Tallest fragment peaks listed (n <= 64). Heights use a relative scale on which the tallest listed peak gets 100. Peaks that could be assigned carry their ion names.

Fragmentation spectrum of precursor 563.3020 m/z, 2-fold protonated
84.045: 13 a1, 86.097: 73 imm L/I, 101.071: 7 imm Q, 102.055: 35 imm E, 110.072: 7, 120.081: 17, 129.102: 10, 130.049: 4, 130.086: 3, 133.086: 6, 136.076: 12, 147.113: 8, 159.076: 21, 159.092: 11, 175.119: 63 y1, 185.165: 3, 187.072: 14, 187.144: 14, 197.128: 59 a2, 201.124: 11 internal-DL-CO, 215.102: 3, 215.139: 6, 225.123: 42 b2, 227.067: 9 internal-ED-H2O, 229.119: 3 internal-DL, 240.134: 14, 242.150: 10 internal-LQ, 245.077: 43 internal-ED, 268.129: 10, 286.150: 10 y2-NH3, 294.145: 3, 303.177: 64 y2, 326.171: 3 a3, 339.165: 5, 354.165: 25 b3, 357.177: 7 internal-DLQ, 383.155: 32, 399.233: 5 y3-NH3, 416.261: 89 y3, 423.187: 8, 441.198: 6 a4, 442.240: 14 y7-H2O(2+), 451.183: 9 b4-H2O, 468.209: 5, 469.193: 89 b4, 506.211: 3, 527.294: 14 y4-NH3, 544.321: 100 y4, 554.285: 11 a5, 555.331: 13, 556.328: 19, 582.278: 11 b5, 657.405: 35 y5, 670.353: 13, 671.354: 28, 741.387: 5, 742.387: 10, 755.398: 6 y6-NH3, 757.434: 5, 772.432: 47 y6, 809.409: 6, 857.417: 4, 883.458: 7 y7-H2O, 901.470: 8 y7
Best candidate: [Gln->pyro-Glu]-QLEDLQIQR
P(correct): 0.99
Mods: cyclisation to pyroglutamate on the N-terminus | Elemental formula: C48H80N14O17 | Calculated monoisotopic mass: 1124.5826 Da | Precursor mass error: +6.1 ppm | Matched intensity: 74% | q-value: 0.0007 | Neutral mass: 1124.589 Da | Stretches of unproven order: Q1-L2

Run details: This sample is of Arabidopsis thaliana origin. Conditions of this sample: strain: Col-0; material: root; treatment: biotin 150 µM, 1 h; extract: streptavidin pull-down of biotinylated proteins. Digestion of the proteins employed trypsin. Instrument: Q Exactive HF. Where isotope peaks gave a fragment's charge, it was converted to its singly charged m/z.